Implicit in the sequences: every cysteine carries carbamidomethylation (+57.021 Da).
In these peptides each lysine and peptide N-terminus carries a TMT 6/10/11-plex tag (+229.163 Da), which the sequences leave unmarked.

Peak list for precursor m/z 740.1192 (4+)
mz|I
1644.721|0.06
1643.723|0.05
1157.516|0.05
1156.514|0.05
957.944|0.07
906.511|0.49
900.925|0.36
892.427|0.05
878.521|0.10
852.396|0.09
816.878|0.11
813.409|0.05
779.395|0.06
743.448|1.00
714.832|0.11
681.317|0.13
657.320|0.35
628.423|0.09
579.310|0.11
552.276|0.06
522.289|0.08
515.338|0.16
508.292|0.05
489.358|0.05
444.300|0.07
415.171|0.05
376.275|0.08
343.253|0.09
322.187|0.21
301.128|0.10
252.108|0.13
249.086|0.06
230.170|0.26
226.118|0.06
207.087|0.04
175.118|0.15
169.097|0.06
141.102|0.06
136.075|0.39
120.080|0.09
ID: LTALDYHNPAGFN(+0.98)CKDETEFR
How sure: 99%
Modified residues: deamidation on N13
Error: +1.6 ppm
Backbone bonds with an ion: 17 of 20
Source protein: RNA transcription, translation and transport factor protein (RTRAF, Q9Y224)
Organism: Homo sapiens
Fragment annotation: y1 (175.118); y2 (322.187); y3²⁺ (226.118); y4 (552.276); y5 (681.317); y8²⁺ (657.320); y9²⁺ (714.832); y11²⁺ (816.878); y12²⁺ (852.396); y13²⁺ (900.925); y14²⁺ (957.944); b1 (343.253); b2 (444.300); b3 (515.338); b4 (628.423); b5 (743.448); b6 (906.511); b7²⁺ (522.289); b8²⁺ (579.310); y17-H2O²⁺ (1156.514); a6 (878.521); int(PA-CO) (141.102); int(PA) (169.097); int(HN) (252.108); int(YH) (301.128); int(YHN) (415.171); F immonium (120.080); Y immonium (136.075); intact tag (230.170)

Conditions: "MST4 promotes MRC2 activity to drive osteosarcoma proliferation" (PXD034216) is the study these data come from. The specimen is from Homo sapiens. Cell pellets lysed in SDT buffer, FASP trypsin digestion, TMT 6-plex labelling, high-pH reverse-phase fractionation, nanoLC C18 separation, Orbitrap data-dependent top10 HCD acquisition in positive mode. Recorded for this sample: strain: SaOS-2; material: osteosarcoma cells; tmt mix: MST4 overexpression and empty vector control, three replicates each. The digesting enzyme was trypsin. Tandem mass spectra were obtained on Orbitrap Fusion by means of HCD fragmentation.